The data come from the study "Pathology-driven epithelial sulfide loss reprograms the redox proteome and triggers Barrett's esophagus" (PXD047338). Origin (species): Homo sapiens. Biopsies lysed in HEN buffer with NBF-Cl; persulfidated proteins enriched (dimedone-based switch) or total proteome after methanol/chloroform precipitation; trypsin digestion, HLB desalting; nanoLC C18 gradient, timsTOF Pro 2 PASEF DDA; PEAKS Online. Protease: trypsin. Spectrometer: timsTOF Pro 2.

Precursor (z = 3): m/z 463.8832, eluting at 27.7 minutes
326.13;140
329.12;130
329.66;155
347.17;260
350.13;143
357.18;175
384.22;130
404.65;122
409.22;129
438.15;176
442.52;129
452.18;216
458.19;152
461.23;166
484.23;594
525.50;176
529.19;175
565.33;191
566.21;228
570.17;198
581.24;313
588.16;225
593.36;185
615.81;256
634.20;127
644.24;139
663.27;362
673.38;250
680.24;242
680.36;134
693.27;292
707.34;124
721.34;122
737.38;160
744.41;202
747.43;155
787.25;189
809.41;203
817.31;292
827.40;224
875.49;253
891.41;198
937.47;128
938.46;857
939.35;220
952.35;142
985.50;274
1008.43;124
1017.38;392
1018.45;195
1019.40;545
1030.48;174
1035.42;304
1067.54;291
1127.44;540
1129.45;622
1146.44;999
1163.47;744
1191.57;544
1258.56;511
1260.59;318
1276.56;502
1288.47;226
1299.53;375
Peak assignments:
347.17,y3 +DGR
484.23,y4 +H
404.65,y7^2 +D[Cation:Al]AN
1035.42,y9 +NL
1163.47,y10 +Q
1276.56,y11 +I
721.34,b6
581.24,y5-NH3
452.18,y8-H2O^2
1146.44,y10-NH3
1258.56,y11-H2O
565.33,b5-NH3
Candidates, best first:
#1 LIQNLDANHDGR, carrying an aluminium ion in place of three protons (+23.958 Da) at an undetermined site (confidence 0.90)
From protein: Protein S100-A16 (S100A16, Q96FQ6) | Position in protein: 62-73 | Species: Homo sapiens | Observed mass: 1388.628 Da